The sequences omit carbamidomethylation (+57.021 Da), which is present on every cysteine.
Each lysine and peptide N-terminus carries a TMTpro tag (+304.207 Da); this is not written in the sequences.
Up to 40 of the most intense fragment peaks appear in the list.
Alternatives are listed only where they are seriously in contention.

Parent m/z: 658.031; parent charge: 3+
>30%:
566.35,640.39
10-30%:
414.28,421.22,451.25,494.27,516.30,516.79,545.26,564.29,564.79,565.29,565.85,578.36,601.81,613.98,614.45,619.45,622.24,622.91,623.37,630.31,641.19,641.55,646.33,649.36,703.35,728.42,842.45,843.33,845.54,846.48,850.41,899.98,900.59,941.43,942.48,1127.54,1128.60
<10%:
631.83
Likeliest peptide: LVAGTVWVNCFFVR
Probability: 0.90
Other candidates: -
Modifications: only the fixed ones
Chemical formula: C87[13C]7H143N21[15N]2O21S
Theoretical neutral mass: 1971.0725 Da
Intensity explained: 38%
Bonds covered: 8 of 13
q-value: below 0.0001
Taxon: Streptomyces formicae
Neutral mass: 1971.071 Da
Fragment annotation:
421.22: y3+
516.30: b7++
564.29: y8++
565.85: b8++
613.98: y9++ or b9-H2O++
623.37: b9++
703.35: b10++
728.42: y5+ or y12++
842.45: y6+
843.33: y6+ isotope
845.54: b6+
846.48: b6+ isotope
850.41: b12++
899.98: b13++
941.43: y7+
1127.54: y8+

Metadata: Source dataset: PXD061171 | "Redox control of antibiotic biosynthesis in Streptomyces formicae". Sample source (organism): Streptomyces formicae. Experimental condition: material: whole-cell biomass; medium: SFM agar; time: 5 days growth. Enzyme used for proteolysis: trypsin. Instrument and fragmentation method: Orbitrap Eclipse, CID. Expect fragment mass errors of up to 0.5 m/z.